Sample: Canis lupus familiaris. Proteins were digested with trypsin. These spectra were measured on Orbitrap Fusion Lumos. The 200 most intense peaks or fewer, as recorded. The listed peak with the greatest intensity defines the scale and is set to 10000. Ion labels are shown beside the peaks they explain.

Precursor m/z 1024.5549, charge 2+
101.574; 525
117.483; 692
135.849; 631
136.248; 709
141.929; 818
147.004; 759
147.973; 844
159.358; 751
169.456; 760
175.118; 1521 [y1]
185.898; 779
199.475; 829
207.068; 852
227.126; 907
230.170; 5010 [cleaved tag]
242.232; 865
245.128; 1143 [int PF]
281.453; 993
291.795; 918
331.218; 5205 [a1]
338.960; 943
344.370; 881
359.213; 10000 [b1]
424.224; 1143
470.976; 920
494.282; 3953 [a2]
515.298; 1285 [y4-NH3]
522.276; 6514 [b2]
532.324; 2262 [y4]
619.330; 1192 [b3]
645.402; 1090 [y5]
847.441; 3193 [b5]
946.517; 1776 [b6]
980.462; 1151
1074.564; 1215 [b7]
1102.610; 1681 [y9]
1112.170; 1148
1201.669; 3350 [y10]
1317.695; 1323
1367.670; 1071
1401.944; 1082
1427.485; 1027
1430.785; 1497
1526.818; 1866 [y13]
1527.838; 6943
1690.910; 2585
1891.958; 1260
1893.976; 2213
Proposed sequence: [TMT6plex]-EYPIDVQSNQLPFLR (confidence 99%)
Modifications: a TMT 6/10/11-plex tag on the N-terminus; Explained intensity: 58%; Source protein: Unconventional myosin-Vb (MYO5B, A0A8P0T007); Organism: Canis lupus